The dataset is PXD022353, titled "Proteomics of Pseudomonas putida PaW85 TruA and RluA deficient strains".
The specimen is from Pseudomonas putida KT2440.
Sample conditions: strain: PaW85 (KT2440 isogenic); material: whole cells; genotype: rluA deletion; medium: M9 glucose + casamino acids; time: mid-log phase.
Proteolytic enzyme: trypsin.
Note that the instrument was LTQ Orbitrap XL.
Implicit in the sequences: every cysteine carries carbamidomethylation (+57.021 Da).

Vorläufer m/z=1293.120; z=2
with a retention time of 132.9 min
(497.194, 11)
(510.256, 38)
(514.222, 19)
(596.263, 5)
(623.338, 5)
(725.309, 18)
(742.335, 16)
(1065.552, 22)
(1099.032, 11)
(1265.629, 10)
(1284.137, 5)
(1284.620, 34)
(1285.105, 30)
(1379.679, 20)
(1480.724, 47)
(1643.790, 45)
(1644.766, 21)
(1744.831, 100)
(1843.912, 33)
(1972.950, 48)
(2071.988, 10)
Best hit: VNGNEVEVTYTNAEGEQKITFDK
Confidence in the match: near certain, 99%
Next best: nothing close
Chemical formula: C111H173N29O42
Calculated mass: 2584.2293 Da
Cleavages seen: 11 of 22
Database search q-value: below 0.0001
Neutral mass: 2584.225 Da
Fragment annotation: y15 at 1744.83 | y17 at 1972.95 | y13 at 1480.72 | y14 at 1643.79 | y4 at 510.26 | precursor-NH3 2+ at 1284.62 | y16 at 1843.91 | y9 at 1065.55 | y12 at 1379.68 | b5 at 514.22 | b7-NH3 at 725.31 | b7 at 742.34 | b5-NH3 at 497.19 | y18 at 2071.99 | y11 at 1265.63 | b6-NH3 at 596.26 | y5 at 623.34